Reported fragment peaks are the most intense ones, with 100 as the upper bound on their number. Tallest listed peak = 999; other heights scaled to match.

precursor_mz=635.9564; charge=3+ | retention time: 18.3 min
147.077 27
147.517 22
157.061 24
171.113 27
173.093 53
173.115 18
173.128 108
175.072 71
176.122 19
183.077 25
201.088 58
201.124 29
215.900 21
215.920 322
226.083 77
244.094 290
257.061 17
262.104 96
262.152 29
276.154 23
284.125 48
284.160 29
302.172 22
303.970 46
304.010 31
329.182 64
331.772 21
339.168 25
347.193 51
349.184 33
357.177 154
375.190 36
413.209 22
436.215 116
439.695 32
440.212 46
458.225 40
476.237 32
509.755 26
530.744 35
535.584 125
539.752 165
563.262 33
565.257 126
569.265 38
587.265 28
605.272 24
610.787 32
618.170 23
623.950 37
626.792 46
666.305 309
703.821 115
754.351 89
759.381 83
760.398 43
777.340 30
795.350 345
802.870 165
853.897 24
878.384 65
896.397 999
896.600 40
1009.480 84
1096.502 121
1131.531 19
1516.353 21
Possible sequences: {"EATPTADSN[Deamidated]STAPKEEEK": "85%"}
Chemical formula: C77H124N20O36
Calculated mass: 1904.8487 Da
Share of listed intensity explained: 16%
Cleavages seen: 8 of 17
Protein's organism: Danio rerio
Observed mass: 1904.847 Da
Residues whose order the peaks leave open: E1-A2, A6-D7, S8-N9, S10-A12, P13-E16, E17-K18
Fragment assignments: 802.870 y15++, 535.584 y15+++, 703.821 y13++, 754.351 y14++, 759.381 y6+, 201.088 b2+, 173.093 a2+, 284.125 b3-H2O+, 569.265 y16+++, 610.787 y11++, 509.755 y9++, 183.077 b2-H2O+, 276.154 y2+

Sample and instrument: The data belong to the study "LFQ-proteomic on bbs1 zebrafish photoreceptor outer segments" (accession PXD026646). Source species: Danio rerio. Recorded for this sample: material: photoreceptor outer segments (retina); genotype: wild type sibling; time: adult, 5 months; extract: sucrose gradient enriched outer segments. The proteins underwent trypsin digestion. Recorded with HCD fragmentation (instrument: Q Exactive HF).